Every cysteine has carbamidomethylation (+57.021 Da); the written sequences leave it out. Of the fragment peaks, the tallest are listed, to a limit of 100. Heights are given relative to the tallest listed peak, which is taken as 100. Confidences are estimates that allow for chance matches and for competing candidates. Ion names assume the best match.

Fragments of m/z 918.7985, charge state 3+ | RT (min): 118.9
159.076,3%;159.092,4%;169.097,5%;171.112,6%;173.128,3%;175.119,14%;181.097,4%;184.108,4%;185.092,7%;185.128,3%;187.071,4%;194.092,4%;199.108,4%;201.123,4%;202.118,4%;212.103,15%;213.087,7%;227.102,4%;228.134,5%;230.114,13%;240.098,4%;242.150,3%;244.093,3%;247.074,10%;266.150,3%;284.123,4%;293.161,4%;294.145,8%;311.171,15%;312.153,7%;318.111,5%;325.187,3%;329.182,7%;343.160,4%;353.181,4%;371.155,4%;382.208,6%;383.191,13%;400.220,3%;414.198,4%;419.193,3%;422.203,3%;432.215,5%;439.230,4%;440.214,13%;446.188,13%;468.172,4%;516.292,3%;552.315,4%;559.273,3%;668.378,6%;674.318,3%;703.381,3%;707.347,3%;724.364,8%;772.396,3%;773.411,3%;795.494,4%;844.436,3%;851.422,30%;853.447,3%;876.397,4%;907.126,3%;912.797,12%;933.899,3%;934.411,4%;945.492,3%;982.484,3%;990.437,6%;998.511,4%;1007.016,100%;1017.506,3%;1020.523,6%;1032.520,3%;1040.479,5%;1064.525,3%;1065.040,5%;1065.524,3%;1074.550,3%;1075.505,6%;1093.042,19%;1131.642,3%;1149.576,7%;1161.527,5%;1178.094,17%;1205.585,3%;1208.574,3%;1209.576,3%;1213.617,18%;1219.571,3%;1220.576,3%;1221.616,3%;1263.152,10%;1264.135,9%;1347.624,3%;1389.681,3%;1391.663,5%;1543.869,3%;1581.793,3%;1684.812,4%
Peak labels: 175.119 y1 +R, 432.215 y3 +QE, 773.411 y6 +LVE, 945.492 y8 +TA, 1074.550 y9 +E, 1205.585 y10 +M, 1391.663 y11 +W, 851.422 y14^2 +PGR, 1007.016 y17^2 +PTI, 1064.525 y18^2 +D, 1093.042 y19^2 +G, 1149.576 y20^2 +L, 1178.094 y21^2 +G, 1213.617 y22^2 +A, 1263.152 y23^2 +V, 230.114 b2 +QT, 329.182 b3 +V, 400.220 b4 +A, 1684.812 y14-NH3, 998.511 y17-NH3^2, 212.103 b2-H2O, 213.087 b2-NH3, 311.171 b3-H2O, 312.153 b3-NH3, 382.208 b4-H2O, 383.191 b4-NH3, 439.230 b5-H2O, 440.214 b5-NH3, 552.315 b6-H2O, 724.364 b8-H2O, 982.484 b19-H2O^2, 202.118 a2, 912.797 parent-H2O^3, 171.112 int. VA, 173.128 int. TV-CO, 181.097 int. PT-H2O, 185.128 int. AL, 199.108 int. PT, 201.123 int. TV, 228.134 int. VAG, 242.150 int. AGL, 343.160 int. GLGD, 371.155 int. GDPT, 159.092 imm(W)
Best hit: QTVAGLGDPTIPGRWMETALVEQER (firm)
Mass error: -2.5 ppm | Intensity explained: 64% | Cleavages seen: 15 of 24 | Residues the ladder does not order: Q1-T2, P9-I11, P12-R14, T18-A19, L20-E22, Q23-E24

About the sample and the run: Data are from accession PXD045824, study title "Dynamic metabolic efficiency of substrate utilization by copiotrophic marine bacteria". Species in the dataset: Alteromonas macleodii and Ruegeria pomeroyi DSS-3. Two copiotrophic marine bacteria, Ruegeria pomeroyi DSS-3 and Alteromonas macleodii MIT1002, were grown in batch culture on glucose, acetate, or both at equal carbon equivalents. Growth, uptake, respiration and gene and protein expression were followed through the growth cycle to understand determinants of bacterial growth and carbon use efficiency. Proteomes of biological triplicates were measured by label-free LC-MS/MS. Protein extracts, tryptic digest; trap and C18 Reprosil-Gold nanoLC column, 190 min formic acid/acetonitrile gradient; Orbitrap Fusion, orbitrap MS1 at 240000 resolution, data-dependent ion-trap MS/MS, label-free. Conditions of this sample: strain: DSS-3; material: cells; medium: glucose + acetate. Enzyme: trypsin. Spectra were acquired on Orbitrap Fusion.